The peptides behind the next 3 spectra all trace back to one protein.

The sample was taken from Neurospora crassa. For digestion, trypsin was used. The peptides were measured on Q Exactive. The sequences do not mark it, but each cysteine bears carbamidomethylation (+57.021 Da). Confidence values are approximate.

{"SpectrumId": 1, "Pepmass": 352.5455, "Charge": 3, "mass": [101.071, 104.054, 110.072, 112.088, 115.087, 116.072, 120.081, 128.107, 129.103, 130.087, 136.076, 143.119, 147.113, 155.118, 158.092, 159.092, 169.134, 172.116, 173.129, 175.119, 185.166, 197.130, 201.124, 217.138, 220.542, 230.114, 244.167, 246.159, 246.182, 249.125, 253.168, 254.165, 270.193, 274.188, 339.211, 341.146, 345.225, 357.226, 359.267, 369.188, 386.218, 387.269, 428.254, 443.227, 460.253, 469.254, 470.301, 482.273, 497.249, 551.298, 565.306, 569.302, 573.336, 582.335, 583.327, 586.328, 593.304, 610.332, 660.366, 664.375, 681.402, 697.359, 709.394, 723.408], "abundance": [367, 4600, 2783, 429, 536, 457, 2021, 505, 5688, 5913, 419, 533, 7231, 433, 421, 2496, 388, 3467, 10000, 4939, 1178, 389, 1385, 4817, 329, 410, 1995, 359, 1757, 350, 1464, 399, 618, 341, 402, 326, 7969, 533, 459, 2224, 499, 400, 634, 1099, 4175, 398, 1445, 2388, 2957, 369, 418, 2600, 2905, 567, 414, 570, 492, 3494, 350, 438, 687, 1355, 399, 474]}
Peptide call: SLRPDQLVK [99%]
Peak labels: immonium Q (101.071); immonium R-NH3 (112.088); y1-H2O (129.103); y1-NH3 (130.087); y1 (147.113); a2 (173.129); b2 (201.124); y4++ (244.167); y2 (246.182); b3-H2O (339.211); internal PDQ (341.146); b3 (357.226); y3 (359.267); internal RPD (369.188); y7++ (428.254); y4-NH3 (470.301); internal LRPD (482.273); internal RPDQ (497.249); b5-H2O (551.298); b5 (569.302); y6-H2O (681.402); b6 (697.359)

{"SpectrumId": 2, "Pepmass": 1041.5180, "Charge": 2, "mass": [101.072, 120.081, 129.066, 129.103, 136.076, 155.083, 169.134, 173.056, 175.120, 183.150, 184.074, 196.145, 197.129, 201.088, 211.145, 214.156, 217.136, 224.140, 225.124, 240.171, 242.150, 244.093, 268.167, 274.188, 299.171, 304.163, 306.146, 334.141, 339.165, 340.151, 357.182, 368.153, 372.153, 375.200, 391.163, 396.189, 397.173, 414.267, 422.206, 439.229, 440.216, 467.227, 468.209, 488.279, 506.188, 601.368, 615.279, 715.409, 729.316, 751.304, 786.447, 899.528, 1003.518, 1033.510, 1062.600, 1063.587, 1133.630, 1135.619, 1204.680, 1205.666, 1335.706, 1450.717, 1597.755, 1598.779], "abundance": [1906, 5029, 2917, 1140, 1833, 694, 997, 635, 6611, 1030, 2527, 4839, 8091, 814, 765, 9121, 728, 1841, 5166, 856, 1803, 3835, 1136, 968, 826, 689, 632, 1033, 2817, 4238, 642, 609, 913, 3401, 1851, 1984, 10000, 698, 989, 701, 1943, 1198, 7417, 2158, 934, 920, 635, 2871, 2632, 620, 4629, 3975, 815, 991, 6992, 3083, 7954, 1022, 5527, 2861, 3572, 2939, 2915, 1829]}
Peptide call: QIDGAFDMAAYLANLIAER [99%]
Peak labels: a1 (101.072); immonium F (120.081); internal GA (129.066); immonium Y (136.076); internal DG (173.056); y1 (175.120); internal AE (201.088); a2 (214.156); b2-H2O (224.140); b2-NH3 (225.124); b2 (242.150); internal DGA (244.093); internal LAN (299.171); y2 (304.163); internal AAY (306.146); internal AFD (334.141); b3-H2O (339.165); b3-NH3 (340.151); b3 (357.182); y3 (375.200); internal DGAF (391.163); b4-H2O (396.189); b4-NH3 (397.173); b5-H2O (467.227); b5-NH3 (468.209); y4 (488.279); y5 (601.368); b6-NH3 (615.279); y6 (715.409); b7-H2O (729.316); y7 (786.447); y8 (899.528); y9 (1062.600); y10 (1133.630); y11 (1204.680); y12 (1335.706); y13 (1450.717)

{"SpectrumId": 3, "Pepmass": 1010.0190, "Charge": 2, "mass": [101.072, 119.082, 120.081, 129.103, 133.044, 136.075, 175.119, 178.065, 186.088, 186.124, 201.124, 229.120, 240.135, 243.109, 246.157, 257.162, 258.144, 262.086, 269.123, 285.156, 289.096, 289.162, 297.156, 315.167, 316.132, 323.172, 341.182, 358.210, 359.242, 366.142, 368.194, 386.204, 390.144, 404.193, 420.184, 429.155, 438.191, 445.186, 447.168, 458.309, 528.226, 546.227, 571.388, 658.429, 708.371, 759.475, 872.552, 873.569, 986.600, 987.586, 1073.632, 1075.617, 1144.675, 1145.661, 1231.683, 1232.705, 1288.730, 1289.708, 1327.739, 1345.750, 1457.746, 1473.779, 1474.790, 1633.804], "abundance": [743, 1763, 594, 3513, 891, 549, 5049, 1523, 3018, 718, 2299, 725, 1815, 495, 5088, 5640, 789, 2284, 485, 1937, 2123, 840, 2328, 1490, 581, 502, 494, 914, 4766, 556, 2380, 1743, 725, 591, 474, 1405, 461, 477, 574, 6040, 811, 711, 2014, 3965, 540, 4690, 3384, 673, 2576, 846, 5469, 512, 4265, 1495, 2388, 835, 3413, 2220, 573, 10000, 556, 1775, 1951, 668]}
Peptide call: AGGVTCQGGSASNLTSIVIAR [99%]
Peak labels: a2 (101.072); immonium C(cam) (133.044); y1 (175.119); b3 (186.088); internal VT (201.124); internal GVT-H2O (240.135); internal QGG (243.109); y2 (246.157); a4 (257.162); internal GVT (258.144); internal TC (262.086); b4 (285.156); internal CQ (289.096); internal SNL-H2O (297.156); internal SNL (315.167); a5 (358.210); y3 (359.242); b5-H2O (368.194); b5 (386.204); internal TCQ (390.144); internal TCQG (447.168); y4 (458.309); b6-H2O (528.226); b6 (546.227); y5 (571.388); y6 (658.429); y7 (759.475); y8 (872.552); y9 (986.600); y10 (1073.632); y11 (1144.675); y12 (1231.683); y13 (1288.730); y14-H2O (1327.739); y14 (1345.750); y15 (1473.779); y15 iso1 (1474.790); y16 (1633.804)

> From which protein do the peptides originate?
Glutamate decarboxylase (NCU06112, Q7S5H6).

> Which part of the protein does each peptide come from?
SLRPDQLVK (58-66), AGGVTCQGGSASNLTSIVIAR (159-179), QIDGAFDMAAYLANLIAER (435-453).

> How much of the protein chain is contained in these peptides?
Together they cover 49 out of 545 residues (9%).